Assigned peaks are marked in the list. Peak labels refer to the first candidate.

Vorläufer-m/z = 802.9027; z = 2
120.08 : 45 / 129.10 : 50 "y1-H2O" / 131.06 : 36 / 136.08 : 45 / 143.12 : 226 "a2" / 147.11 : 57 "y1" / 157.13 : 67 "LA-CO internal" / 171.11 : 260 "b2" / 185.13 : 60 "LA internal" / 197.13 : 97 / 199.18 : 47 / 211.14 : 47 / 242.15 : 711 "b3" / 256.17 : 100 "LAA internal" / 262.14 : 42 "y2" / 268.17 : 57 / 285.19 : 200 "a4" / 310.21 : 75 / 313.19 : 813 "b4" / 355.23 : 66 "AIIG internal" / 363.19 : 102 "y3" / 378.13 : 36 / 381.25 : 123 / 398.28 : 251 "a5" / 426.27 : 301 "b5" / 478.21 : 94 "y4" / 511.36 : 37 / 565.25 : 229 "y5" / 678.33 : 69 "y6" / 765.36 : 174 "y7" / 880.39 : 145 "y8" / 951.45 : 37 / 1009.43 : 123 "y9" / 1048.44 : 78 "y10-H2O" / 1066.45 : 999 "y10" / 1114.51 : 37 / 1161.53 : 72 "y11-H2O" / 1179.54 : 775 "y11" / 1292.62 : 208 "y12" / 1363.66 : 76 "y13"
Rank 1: GLAAIIGEDSLSDTDK, 0.99
PTMs: none; Elemental formula: C67H113N17O28; Error: -2.0 ppm; Explained intensity: 90%; Backbone bonds with an ion: 14 of 15; Precursor neutral mass: 1603.791 Da; Order taken from the database: G1-L2

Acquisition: The sample: organism: Metallosphaera javensis and Candidatus Micrarchaeota ARM-1; material: whole cells; treatment: co-culture with symbiont ARM-1. Protein cleavage by trypsin. Tandem mass spectra were obtained on Orbitrap Exploris 480 by means of HCD fragmentation.